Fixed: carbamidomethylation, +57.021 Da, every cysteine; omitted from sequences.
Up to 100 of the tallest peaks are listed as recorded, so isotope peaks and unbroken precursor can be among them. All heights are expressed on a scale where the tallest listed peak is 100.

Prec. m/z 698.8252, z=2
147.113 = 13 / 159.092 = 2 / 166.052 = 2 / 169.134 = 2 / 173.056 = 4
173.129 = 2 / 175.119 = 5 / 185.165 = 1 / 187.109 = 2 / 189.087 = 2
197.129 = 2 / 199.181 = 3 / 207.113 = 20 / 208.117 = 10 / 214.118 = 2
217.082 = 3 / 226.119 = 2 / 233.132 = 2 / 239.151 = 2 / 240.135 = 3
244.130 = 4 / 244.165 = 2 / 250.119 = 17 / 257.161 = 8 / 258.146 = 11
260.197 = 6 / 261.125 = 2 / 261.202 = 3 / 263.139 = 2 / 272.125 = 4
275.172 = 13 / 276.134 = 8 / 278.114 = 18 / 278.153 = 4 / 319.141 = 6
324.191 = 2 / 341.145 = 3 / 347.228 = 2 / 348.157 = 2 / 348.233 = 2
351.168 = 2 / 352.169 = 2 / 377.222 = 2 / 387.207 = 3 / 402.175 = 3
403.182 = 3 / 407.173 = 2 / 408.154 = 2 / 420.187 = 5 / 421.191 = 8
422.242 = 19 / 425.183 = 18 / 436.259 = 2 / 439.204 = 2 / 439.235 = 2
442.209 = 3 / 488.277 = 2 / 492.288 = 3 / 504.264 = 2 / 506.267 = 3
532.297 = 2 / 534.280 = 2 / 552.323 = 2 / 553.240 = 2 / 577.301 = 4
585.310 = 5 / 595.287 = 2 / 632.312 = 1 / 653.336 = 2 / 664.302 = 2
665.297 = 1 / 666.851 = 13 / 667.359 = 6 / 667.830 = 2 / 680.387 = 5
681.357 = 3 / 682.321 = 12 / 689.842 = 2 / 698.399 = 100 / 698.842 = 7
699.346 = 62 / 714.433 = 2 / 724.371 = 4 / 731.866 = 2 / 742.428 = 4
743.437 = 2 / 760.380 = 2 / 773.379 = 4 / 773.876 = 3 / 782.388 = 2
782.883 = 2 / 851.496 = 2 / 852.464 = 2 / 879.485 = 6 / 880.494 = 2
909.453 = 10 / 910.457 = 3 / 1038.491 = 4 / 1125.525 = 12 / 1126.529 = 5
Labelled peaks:
* 147.113 = y1
* 173.056 = b2
* 244.130 = a3
* 261.125 = y2-NH3
* 272.125 = b3
* 278.153 = y2
* 341.145 = b4-H2O
* 377.222 = y3
* 506.267 = y4
* 577.301 = y5
* 632.312 = y12-H2O++
* 724.371 = y6
* 909.453 = y8
* 910.457 = y8 iso1
* 1038.491 = y9
* 1125.525 = y10
* 1126.529 = y10 iso1
Putative IDs:
* DGVSEGQFAEVMK: very strong, 99%
Theoretical neutral mass: 1395.6340 Da; Intensity explained: 14%; Backbone bonds with an ion: 10 of 12; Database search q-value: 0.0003; Measured neutral mass: 1395.636 Da; Order taken from the database: D1-G2, G6-Q7

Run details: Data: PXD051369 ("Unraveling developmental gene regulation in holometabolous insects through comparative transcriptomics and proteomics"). organism=Bombyx mori. Conditions of this sample: material: whole animal; time: pupa, day 3 post-pupation; stage: pupa. Proteolytic enzyme: trypsin. MS2 spectra: HCD, acquired on Orbitrap Exploris 480.